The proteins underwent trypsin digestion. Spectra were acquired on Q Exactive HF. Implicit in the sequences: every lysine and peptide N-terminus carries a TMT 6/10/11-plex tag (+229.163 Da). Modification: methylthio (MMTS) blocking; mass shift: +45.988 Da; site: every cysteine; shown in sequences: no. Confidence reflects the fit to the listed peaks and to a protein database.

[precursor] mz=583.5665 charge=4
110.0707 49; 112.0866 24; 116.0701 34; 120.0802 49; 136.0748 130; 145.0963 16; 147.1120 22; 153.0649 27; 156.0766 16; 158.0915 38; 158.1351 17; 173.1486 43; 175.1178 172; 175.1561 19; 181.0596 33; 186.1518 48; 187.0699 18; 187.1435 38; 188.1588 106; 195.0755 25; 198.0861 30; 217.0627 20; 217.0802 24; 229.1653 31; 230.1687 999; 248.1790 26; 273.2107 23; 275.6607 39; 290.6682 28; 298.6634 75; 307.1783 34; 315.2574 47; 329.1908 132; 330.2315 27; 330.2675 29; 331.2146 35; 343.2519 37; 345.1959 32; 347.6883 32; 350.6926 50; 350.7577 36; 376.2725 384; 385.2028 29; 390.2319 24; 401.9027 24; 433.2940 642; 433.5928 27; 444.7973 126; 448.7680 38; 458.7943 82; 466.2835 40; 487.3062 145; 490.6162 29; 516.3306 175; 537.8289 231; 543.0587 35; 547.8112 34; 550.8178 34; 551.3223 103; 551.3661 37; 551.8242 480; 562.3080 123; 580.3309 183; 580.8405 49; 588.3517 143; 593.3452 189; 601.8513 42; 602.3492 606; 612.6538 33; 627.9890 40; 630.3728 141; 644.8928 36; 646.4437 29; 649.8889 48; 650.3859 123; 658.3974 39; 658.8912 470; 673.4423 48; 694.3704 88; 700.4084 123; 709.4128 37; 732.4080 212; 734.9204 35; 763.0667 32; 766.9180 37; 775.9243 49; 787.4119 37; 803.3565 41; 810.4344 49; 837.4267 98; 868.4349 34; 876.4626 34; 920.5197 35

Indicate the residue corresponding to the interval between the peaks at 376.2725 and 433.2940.
The spacing comes out at 57.0215. That corresponds to glycine (G), residue mass 57.0215.

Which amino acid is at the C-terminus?
It is lysine (K).

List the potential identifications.
LKSEGETIM[Oxidation]SSNM[Oxidation]GK
Certainty: 99%

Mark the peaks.
internal-EG	187.0699
internal-SE	217.0802
intact tag	230.1687
y_3++	290.6682
a_1+	315.2574
b_1+	343.2519
y_4++	347.6883
b_2++	350.7577
y_1+	376.2725
y_2+	433.2940
b_4++	458.7943
b_5++	487.3062
y_3-CH4SO+	516.3306
b_6++	551.8242
y_3+	580.3309
b_7-H2O++	593.3452
b_7++	602.3492
y_4-CH4SO+	630.3728
b_8-H2O++	649.8889
b_8++	658.8912
y_4+	694.3704
b_9++	732.4080
b_10-H2O++	766.9180
b_10++	775.9243
b_11-H2O++	810.4344
y_6+	868.4349
b_12++	876.4626

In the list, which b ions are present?
b1, b2, b4, b5, b6, b7, b8, b9, b10 and b12.

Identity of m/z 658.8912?
Assignment for m/z 658.8912: b_8++, i.e. the first 8 residues (LKSEGETI), charge 2+.